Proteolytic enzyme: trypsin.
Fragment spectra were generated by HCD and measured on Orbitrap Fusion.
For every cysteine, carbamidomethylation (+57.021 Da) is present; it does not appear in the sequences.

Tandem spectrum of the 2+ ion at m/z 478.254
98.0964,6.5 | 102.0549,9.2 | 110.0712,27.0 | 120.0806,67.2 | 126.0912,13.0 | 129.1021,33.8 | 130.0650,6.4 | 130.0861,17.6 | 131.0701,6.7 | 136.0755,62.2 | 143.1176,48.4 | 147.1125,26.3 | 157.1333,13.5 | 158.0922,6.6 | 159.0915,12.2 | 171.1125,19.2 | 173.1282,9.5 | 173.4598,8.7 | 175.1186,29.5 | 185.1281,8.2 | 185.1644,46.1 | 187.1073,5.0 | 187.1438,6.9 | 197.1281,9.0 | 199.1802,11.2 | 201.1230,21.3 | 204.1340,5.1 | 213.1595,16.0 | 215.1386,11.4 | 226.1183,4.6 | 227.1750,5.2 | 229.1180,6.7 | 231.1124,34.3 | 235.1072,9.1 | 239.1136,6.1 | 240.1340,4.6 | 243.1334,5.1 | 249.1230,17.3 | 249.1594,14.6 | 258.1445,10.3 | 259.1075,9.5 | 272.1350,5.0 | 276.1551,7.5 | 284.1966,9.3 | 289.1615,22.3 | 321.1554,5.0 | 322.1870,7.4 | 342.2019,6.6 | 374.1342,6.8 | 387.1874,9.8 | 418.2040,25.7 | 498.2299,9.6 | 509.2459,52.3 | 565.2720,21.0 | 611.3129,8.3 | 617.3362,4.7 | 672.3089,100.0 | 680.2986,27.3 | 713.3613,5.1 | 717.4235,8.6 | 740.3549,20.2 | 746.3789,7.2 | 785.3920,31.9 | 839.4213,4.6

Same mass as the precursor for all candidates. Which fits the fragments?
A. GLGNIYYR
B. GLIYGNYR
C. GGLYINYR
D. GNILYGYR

Best fit: B
Matched fragment ions of the b and y series: 3 for A, 6 for B, 1 for C and 1 for D.

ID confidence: 0.90
Identified fragments: 136.08 -> imm Y; 143.12 -> a2; 158.09 -> y1-NH3; 171.11 -> b2; 175.12 -> y1; 284.20 -> b3; 321.16 -> y2-NH3; 509.25 -> y4; 672.31 -> y5; 785.39 -> y6